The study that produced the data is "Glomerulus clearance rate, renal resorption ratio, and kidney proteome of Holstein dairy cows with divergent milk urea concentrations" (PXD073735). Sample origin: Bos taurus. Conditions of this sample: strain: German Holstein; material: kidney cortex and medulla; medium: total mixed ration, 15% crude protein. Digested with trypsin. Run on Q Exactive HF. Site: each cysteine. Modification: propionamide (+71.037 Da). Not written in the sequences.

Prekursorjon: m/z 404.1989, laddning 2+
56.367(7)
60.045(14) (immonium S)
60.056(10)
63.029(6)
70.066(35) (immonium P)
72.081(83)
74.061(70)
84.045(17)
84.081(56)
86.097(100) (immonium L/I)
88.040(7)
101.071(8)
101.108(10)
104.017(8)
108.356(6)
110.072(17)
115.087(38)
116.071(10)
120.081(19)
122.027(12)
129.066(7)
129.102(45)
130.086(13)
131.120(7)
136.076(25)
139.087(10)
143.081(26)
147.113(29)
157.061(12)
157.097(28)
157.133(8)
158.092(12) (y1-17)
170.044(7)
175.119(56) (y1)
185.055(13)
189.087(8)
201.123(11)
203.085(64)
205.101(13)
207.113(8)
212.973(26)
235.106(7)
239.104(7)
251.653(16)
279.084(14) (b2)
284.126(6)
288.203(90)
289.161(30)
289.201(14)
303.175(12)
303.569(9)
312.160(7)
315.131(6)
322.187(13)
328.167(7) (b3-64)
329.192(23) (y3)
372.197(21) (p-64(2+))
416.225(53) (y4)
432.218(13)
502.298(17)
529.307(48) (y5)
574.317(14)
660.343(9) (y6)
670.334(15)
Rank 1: M[Oxidation]MISPGR
Reliability: 0.80
Next best: MM[Oxidation]ISPGR (0.05)
Protein's organism: Bos taurus